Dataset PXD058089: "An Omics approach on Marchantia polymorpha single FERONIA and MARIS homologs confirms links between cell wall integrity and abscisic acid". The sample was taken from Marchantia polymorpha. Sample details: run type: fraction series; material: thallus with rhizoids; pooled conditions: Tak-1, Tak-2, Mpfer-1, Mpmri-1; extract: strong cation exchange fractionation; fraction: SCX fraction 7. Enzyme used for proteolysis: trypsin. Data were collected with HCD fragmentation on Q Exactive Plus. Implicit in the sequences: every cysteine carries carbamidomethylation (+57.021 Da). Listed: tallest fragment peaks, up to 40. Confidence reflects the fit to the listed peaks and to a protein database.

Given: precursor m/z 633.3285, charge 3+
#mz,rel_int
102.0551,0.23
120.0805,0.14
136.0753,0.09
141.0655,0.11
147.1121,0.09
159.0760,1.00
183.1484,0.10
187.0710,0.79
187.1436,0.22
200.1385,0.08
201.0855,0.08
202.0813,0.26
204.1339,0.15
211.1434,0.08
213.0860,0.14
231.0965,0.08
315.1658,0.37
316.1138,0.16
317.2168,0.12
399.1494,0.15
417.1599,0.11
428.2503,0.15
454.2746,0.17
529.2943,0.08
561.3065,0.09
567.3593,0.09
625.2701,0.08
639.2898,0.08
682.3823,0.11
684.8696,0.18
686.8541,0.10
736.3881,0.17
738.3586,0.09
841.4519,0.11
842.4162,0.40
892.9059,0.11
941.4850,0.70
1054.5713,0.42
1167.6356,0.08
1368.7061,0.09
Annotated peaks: y1 +K (147.1121) | y2 +G (204.1339) | y3 +L (317.2168) | y4 +H (454.2746) | y5 +L (567.3593) | y6 +D (682.3823) | y7 +C (842.4162) | y8 +V (941.4850) | y9 +I (1054.5713) | y12^2 +SNL (684.8696) | b2 +DA (187.0710) | b3 +E (316.1138) | b4 +T (417.1599) | b4-H2O (399.1494) | a2 (159.0760) | AE internal (201.0855) | SN internal (202.0813) | ET-H2O internal (213.0860) | ET internal (231.0965) | ISN internal (315.1658) | ISNL internal (428.2503) | E immonium (102.0551)
Suggested sequence: DAETISNLIVCDLHLGK [almost certain, 99%]
Modifications: only the fixed ones
Elemental formula: C81H136N22O28S
Monoisotopic mass: 1896.9615 Da
Precursor error: +1.1 ppm
Matched intensity: 76%
Backbone bonds with an ion: 13 of 16